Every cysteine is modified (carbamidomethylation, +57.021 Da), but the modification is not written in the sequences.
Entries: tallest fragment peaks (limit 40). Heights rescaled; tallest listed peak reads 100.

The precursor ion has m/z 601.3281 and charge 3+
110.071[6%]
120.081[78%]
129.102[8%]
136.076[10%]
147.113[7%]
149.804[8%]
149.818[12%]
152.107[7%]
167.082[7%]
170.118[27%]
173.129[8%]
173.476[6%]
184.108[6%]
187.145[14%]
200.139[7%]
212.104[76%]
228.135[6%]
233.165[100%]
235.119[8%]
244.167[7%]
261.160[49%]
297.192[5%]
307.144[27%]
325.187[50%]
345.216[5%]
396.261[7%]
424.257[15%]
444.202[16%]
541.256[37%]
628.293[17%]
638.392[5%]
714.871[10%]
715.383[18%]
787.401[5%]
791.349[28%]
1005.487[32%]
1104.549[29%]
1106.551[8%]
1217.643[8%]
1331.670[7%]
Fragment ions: 233.165 a2, 120.081 imm. F, 212.104 PN internal, 325.187 IPN internal, 261.160 b2, 541.256 y4, 1005.487 y7, 1104.549 y8, 791.349 y6, 307.144 y2, 628.293 y5, 444.202 y3, 424.257 PNIV internal, 136.076 imm. Y, 714.871 y11^2, 1217.643 y9, 235.119 PH internal, 129.102 y1-H2O, 147.113 y1, 1331.670 y10, 200.139 NI-CO internal, 184.108 PN-CO internal, 110.071 imm. H, 228.135 NI internal, 638.392 PNIVK[+86.0368] internal
Interpretation: FIIPNIVK[+86.0368]YSPHCK - fairly confident, 90%
Mods: hydroxyisobutyrylation on K8
Molecular formula: C85H132N20O21S
Theoretical neutral mass: 1800.9597 Da
Error: +1.6 ppm
Backbone bonds with an ion: 12 of 13
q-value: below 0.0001
Protein's organism: Mus musculus
Measured neutral mass: 1800.962 Da
Stretches of unproven order: F1-I2

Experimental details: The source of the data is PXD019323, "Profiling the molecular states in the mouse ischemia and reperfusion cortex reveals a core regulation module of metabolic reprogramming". Taxonomy: Mus musculus. Peptides were produced with trypsin as the protease. Run on Q Exactive Plus, fragmented with HCD.